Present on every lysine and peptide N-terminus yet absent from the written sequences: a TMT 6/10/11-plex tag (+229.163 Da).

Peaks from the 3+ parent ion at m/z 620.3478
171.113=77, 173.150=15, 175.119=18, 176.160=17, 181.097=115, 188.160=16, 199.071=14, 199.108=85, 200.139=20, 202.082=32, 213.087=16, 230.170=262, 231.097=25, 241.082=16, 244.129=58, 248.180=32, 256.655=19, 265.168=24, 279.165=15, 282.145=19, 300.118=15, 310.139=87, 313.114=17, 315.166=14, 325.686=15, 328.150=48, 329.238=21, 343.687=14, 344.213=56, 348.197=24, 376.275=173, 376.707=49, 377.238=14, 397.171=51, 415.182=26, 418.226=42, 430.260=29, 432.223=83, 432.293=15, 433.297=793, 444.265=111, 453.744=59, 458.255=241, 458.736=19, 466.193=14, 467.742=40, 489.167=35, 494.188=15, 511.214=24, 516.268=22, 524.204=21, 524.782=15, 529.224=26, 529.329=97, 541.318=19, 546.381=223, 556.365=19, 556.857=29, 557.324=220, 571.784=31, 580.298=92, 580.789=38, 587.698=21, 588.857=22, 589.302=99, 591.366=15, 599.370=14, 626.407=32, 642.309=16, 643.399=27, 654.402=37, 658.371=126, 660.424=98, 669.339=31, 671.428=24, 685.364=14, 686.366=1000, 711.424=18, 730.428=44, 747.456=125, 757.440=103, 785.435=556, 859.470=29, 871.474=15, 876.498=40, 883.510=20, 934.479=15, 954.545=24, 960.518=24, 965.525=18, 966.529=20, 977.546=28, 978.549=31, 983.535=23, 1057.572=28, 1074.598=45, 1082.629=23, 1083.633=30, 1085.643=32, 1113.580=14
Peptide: NNVEVPTESNLGK
Probability correct: 99%
PTMs: only the fixed ones
Precursor error: +0.7 ppm
Intensity explained: 75%
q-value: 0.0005
Protein: Muscle-specific protein 300 kDa, isoform G (Msp300, M9MRJ4)
Taxon: Drosophila melanogaster
Fragment matches:
| m/z | ion |
|---|---|
| 376.28 | y1 |
| 433.30 | y2 |
| 546.38 | y3 |
| 660.42 | y4 |
| 747.46 | y5 |
| 876.50 | y6 |
| 977.55 | y7 |
| 1074.60 | y8 |
| 344.21 | b1 |
| 458.26 | b2 |
| 557.32 | b3 |
| 686.37 | b4 |
| 785.44 | b5 |
| 983.54 | b7 |
| 643.40 | y4-NH3 |
| 730.43 | y5-NH3 |
| 859.47 | y6-NH3 |
| 960.52 | y7-NH3 |
| 1057.57 | y8-NH3 |
| 669.34 | b4-NH3 |
| 965.53 | b7-H2O |
| 430.26 | a2 |
| 529.33 | a3 |
| 658.37 | a4 |
| 757.44 | a5 |
| 171.11 | internal-LG |
| 181.10 | internal-PT-H2O |
| 199.11 | internal-PT |
| 202.08 | internal-SN |
| 213.09 | internal-TE-H2O |
| 231.10 | internal-TE |
| 310.14 | internal-PTE-H2O |
| 315.17 | internal-SNL |
| 328.15 | internal-PTE |
| 415.18 | internal-PTES |
| 529.22 | internal-PTESN |
| 642.31 | internal-PTESNL |
| 230.17 | cleaved tag |
| 966.53 | b7-H2O 13C |
| 978.55 | y7 13C |

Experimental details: The sample material stems from Drosophila melanogaster. Conditions of this sample: run type: fraction series; strain: w1118; material: thorax (skeletal muscle), male; mixed conditions: age 1 week and 8 weeks; fraction: 8. The proteins underwent trypsin digestion. Instrument: Orbitrap Fusion (fragmentation by HCD).